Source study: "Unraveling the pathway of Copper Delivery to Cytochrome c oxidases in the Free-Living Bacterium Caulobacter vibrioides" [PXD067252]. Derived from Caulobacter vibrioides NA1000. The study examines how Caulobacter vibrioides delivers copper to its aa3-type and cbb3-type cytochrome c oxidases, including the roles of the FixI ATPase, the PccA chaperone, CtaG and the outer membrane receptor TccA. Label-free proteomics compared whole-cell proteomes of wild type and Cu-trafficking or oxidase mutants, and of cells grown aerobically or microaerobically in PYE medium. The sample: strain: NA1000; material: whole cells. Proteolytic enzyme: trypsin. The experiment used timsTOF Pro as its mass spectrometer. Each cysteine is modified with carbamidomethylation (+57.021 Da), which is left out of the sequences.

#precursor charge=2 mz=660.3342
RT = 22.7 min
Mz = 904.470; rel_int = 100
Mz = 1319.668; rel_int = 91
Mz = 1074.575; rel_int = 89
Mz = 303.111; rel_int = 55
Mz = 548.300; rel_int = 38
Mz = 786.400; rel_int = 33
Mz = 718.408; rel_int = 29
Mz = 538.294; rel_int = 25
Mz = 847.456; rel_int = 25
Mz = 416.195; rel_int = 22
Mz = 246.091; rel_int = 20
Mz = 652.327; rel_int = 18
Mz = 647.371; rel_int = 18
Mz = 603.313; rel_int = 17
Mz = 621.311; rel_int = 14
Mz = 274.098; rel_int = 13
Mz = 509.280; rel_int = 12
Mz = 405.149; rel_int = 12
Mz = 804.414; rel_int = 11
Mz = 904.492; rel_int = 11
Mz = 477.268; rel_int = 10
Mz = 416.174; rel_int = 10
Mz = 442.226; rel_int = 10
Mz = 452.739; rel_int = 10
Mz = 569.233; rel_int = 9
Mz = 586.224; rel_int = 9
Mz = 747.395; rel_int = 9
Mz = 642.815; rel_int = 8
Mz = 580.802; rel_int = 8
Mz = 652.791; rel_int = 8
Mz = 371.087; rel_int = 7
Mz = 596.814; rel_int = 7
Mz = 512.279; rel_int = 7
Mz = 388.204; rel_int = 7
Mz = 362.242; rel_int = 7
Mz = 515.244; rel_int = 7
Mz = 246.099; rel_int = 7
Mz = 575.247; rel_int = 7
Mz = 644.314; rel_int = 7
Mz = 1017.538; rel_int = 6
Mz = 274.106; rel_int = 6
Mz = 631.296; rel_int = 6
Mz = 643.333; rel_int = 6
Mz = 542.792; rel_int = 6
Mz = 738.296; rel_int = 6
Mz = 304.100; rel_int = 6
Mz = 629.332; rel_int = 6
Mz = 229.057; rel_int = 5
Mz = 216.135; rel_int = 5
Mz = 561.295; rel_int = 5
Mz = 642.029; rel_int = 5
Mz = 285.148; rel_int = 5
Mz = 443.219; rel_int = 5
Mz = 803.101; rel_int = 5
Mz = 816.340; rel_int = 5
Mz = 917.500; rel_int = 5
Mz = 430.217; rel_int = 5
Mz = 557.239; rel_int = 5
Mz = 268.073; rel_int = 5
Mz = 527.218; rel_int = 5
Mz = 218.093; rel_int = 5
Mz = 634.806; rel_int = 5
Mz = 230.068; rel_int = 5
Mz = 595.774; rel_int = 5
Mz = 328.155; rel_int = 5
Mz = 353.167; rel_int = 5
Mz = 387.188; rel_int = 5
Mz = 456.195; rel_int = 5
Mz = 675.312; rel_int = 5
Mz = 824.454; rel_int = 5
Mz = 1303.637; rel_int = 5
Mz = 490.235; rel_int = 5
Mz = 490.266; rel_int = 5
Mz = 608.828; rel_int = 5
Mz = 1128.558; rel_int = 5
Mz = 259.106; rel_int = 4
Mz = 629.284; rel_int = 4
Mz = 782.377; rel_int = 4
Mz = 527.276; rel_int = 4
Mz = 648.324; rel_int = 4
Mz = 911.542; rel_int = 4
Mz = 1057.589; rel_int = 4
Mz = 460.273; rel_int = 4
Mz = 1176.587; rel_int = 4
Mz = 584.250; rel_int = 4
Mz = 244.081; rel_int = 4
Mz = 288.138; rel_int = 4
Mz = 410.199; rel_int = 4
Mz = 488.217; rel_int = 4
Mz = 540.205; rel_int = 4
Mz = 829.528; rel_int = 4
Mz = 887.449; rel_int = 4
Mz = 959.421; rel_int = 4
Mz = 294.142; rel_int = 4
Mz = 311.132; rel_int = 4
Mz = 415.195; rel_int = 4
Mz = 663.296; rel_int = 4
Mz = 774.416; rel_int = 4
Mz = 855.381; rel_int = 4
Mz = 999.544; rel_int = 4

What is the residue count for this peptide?
13 amino acid residues.

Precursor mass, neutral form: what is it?
Evaluating 2 × (m/z − 1.00728) gives 1318.654 Da.

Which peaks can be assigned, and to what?
362.24 → y3
477.27 → y4
548.30 → y5
647.37 → y6
718.41 → y7
847.46 → y8
904.47 → y9
452.74 → y9++
509.28 → y10++
1074.58 → y11
603.31 → y12++
246.09 → b2
303.11 → b3
416.20 → b4
887.45 → y9-NH3
999.54 → y10-H2O
456.20 → b5-NH3
584.25 → b6-H2O
218.09 → a2
388.20 → a4
1319.67 → prec
216.14 → int(SK)

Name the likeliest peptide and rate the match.
NMGIGEAVADSKK
Reliability: near certain, 99%

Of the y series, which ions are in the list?
y3, y4, y5, y6, y7, y8, y9, y10, y11 and y12.

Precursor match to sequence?
Calc. m/z 660.3348, error -0.9 ppm.